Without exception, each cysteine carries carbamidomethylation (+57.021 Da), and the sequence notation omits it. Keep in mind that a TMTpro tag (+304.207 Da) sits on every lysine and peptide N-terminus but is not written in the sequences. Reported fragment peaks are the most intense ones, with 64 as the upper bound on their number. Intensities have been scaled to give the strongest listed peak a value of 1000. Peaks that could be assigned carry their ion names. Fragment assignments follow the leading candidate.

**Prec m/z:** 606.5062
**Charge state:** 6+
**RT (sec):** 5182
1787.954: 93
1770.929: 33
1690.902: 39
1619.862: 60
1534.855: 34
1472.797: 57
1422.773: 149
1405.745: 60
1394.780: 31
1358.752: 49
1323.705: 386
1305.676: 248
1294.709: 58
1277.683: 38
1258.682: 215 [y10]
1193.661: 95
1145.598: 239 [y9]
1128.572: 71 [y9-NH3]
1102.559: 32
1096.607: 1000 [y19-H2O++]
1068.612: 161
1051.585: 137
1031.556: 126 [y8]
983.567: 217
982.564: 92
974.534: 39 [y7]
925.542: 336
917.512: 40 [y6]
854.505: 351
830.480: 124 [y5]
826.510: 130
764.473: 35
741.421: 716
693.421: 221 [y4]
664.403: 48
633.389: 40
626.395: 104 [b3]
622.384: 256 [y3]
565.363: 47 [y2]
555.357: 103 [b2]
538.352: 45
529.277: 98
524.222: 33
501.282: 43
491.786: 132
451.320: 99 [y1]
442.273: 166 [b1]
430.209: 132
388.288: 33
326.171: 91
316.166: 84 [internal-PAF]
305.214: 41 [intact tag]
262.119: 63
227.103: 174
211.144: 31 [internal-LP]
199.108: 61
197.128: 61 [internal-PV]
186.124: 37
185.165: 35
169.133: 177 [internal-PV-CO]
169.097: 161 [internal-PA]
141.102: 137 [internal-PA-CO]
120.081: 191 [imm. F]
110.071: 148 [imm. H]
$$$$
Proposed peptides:
1) HIAQLAGNSDLILPVPAFN(deam)VINGGSHAGNK (confidence 85%)
Elemental formula: C150[13C]14H263N41[15N]4O47
Precursor mass error: +0.3 ppm
Explained intensity: 45%
Bond coverage: 13 of 29
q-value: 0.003
Measured neutral mass: 3632.994 Da
Order taken from the database: Q4-V20

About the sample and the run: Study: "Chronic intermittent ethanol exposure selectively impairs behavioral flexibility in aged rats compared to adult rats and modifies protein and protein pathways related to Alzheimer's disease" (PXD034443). organism=Rattus norvegicus. The sample: material: hippocampus; time: aged (70 weeks old at start); tmt mix: ethanol gavage and water gavage rats; fraction: 13. The peptides result from digestion with trypsin. MS/MS acquired on Q Exactive HF.